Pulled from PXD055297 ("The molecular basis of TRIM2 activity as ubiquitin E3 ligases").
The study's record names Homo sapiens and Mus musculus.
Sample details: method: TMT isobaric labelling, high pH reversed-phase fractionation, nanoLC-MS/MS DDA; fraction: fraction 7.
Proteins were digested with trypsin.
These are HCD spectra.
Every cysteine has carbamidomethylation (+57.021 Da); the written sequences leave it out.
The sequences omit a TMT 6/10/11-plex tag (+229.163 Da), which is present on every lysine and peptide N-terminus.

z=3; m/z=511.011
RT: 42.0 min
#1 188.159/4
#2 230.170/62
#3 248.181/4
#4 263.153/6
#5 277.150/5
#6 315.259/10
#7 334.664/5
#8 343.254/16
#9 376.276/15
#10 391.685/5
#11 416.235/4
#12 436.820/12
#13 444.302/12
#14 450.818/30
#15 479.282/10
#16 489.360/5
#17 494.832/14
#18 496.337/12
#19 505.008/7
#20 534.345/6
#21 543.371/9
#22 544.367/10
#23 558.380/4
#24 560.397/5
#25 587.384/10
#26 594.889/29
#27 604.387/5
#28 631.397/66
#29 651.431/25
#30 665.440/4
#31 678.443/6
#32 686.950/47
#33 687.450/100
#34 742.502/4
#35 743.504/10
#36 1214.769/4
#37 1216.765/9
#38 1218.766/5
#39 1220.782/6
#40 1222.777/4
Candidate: LTVKPGTK, probability 0.99
Modified residues: only the fixed ones
Molecular formula: C62[13C]12H130N13[15N]3O17
Intensity explained: 48%
Backbone bonds with an ion: 6 of 7
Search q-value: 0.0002
From protein: Poly [ADP-ribose] polymerase 1 (Parp1, P11103)
Location: 654-661
Organism: Mus musculus
Observed mass: 1530.011 Da
Fragment ions: cleaved tag at 230.170, a1+ at 315.259, b1+ at 343.254, y1+ at 376.276, b2+ at 444.302, b4++ at 450.818, y5++ at 494.832, precursor-H2O+++ at 505.008, y3+ at 534.345, b3+ at 543.371, y6++ at 544.367, internal-TVK at 558.380, y7++ at 594.889, y4+ at 631.397